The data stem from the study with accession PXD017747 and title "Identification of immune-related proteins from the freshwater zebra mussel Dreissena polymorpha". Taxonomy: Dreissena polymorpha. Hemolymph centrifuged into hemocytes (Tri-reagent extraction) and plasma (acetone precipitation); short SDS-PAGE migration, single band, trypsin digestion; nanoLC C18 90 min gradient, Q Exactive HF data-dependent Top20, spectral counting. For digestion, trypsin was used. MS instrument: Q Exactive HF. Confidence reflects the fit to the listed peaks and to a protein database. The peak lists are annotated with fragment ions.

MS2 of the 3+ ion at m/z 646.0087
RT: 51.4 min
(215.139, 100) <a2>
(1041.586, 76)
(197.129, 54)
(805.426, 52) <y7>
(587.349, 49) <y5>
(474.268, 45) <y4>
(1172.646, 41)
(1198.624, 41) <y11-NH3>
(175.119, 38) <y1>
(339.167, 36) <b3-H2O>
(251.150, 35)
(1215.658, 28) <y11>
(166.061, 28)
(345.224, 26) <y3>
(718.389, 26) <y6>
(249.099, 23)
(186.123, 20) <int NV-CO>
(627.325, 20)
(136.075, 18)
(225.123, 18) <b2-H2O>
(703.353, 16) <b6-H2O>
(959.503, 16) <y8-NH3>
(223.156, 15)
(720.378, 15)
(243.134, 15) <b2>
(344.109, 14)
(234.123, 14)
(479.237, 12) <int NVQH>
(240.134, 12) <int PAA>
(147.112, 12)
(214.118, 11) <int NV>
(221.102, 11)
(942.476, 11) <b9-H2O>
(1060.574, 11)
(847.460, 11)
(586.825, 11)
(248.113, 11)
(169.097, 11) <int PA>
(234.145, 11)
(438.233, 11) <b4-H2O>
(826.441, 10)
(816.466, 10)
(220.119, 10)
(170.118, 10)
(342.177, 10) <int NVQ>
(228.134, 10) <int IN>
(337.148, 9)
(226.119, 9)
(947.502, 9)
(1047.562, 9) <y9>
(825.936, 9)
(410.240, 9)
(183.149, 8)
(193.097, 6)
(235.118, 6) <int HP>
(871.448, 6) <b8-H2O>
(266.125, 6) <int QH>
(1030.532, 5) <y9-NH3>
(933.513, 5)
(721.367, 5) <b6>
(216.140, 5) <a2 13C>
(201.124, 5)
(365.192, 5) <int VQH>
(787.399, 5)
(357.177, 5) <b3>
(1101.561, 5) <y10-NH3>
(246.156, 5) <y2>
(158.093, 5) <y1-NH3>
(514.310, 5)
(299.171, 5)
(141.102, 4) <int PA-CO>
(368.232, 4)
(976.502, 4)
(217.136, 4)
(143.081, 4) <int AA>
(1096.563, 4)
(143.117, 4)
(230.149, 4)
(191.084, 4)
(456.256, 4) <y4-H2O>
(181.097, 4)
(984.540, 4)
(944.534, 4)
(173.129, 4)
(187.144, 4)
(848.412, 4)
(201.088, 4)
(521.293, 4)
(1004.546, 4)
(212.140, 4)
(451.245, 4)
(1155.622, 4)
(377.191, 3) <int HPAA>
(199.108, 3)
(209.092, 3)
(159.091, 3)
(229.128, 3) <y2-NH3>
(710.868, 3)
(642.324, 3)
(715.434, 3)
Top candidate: EINVQHPAAK(carb)SMIEVAR
ID confidence: 0.90
Modifications: carbamylation on K10
Theoretical neutral mass: 1934.9996 Da
Precursor mass error: +2.4 ppm
Explained intensity: 52%
Bond coverage: 11 of 16
Order taken from the database: E1-I2, V4-H6, P7-A8, A9-K10